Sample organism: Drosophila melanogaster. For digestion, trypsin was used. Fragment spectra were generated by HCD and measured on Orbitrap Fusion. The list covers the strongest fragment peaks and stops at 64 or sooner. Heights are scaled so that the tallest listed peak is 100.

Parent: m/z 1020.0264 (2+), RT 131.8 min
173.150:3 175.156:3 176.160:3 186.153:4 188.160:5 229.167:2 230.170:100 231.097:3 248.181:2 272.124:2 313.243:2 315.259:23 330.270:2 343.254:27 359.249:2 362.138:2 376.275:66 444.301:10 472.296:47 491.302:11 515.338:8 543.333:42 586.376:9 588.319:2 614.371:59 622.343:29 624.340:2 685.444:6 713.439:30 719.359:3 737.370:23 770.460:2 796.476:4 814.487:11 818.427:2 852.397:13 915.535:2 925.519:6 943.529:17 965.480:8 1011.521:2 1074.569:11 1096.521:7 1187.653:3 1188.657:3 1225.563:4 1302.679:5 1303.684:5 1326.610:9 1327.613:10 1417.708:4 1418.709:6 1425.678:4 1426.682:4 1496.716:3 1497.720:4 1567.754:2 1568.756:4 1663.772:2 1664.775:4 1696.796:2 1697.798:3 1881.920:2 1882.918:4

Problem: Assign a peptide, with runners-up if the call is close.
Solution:
1. [TMT6plex]-IEAAVTEMIDDMDK[TMT6plex] (0.99)

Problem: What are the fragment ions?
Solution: 230.170 whole tag, 231.097 TE internal, 272.124 EAA internal, 315.259 a1, 343.254 b1, 359.249 y1-17, 362.138 TEM internal, 376.275 y1, 444.301 a2, 472.296 b2, 491.302 y2, 515.338 a3, 543.333 b3, 586.376 a4, 614.371 b4, 622.343 y3, 685.444 a5, 713.439 b5, 719.359 y4-18, 737.370 y4, 796.476 b6-18, 814.487 b6, 852.397 y5, 915.535 a7, 925.519 b7-18, 943.529 b7, 965.480 y6, 1011.521 parent-17^2+, 1074.569 b8, 1096.521 y7, 1187.653 b9, 1188.657 b9 13C, 1225.563 y8, 1302.679 b10, 1303.684 b10 13C, 1326.610 y9, 1327.613 y9 13C, 1417.708 b11, 1418.709 b11 13C, 1425.678 y10, 1426.682 y10 13C, 1496.716 y11, 1497.720 y11 13C, 1567.754 y12, 1568.756 y12 13C, 1663.772 b13, 1696.796 y13, 1697.798 y13 13C

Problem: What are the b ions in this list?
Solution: b1, b2, b3, b4, b5, b6, b7, b8, b9, b10, b11 and b13.